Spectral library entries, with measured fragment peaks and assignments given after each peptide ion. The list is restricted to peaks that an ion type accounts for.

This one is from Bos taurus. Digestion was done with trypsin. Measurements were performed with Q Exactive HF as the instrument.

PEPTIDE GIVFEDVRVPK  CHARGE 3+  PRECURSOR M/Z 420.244
143.118 ... 1000 a2
120.081 ... 406 immonium F
219.149 ... 229 VF-CO internal
171.113 ... 220 b2
129.102 ... 193 y1-H2O
147.113 ... 167 y1
842.466 ... 164 y7
598.403 ... 160 y5
495.276 ... 149 y8^2
713.423 ... 135 y6
244.166 ... 118 y2
247.142 ... 117 VF internal
544.803 ... 100 y9^2
Confidence: 0.99

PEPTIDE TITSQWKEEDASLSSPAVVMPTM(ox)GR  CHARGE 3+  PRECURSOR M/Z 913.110
1074.544 ... 1000 y10
577.275 ... 816 y5
807.385 ... 780 y7
708.318 ... 633 y6
1010.547 ... 553 y10-CH4SO
268.165 ... 330 PAV internal
537.771 ... 330 y10^2
513.275 ... 310 b5-H2O
743.385 ... 268 y7-CH4SO
906.443 ... 260 y8
1248.610 ... 205 y12
1184.612 ... 203 y12-CH4SO
679.812 ... 196 b12-H2O^2
1218.573 ... 177 b10
1161.565 ... 171 y11
717.354 ... 160 b6
1358.612 ... 145 b12-H2O
215.139 ... 137 b2
842.452 ... 134 y8-CH4SO
977.483 ... 125 y9
1289.594 ... 123 b11
1376.617 ... 121 b12
645.308 ... 106 b11^2
367.236 ... 93 PAVV internal
531.278 ... 89 b5
201.125 ... 88 SL internal
1576.767 ... 87 b14
788.878 ... 80 b14^2
Confidence: 0.99

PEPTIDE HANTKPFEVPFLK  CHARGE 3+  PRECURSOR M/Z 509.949
129.102 ... 1000 y1-H2O
110.071 ... 691 immonium H
120.081 ... 532 immonium F
504.315 ... 486 y4
209.103 ... 453 b2
147.113 ... 400 y1
976.551 ... 302 y8
217.133 ... 293 PF-CO internal
245.128 ... 289 PF internal
130.086 ... 248 y1-NH3
512.763 ... 228 b9^2
488.778 ... 207 y8^2
552.288 ... 185 b5
260.196 ... 168 y2
879.495 ... 154 y7
424.195 ... 149 b4
406.183 ... 114 b4-H2O
634.827 ... 114 b11^2
305.137 ... 109 b3-H2O
603.384 ... 108 y5
374.170 ... 107 PFE internal
561.288 ... 103 b10^2
323.146 ... 94 b3
Confidence: 0.99

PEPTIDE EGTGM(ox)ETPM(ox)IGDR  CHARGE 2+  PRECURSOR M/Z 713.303
704.344 ... 1000 y6
347.168 ... 408 y3
327.130 ... 334 b4-H2O
934.430 ... 324 y8
805.387 ... 323 y7
474.165 ... 245 b5-H2O
175.119 ... 184 y1
460.251 ... 149 y4
870.434 ... 141 y8-CH4SO
741.389 ... 130 y7-CH4SO
270.109 ... 90 b3-H2O
603.209 ... 81 b6-H2O
277.086 ... 81 M(ox)E internal
916.418 ... 80 y8-H2O
1138.483 ... 73 y10
611.266 ... 60 y11-H2O^2
1074.486 ... 60 y10-CH4SO
205.064 ... 59 GM(ox) internal
187.072 ... 51 b2
435.156 ... 50 TGM(ox)E internal
681.302 ... 49 prec-CH4SO^2
428.177 ... 48 b5-CH4SO
334.108 ... 47 GM(ox)E internal
352.674 ... 44 y6^2
Confidence: 0.99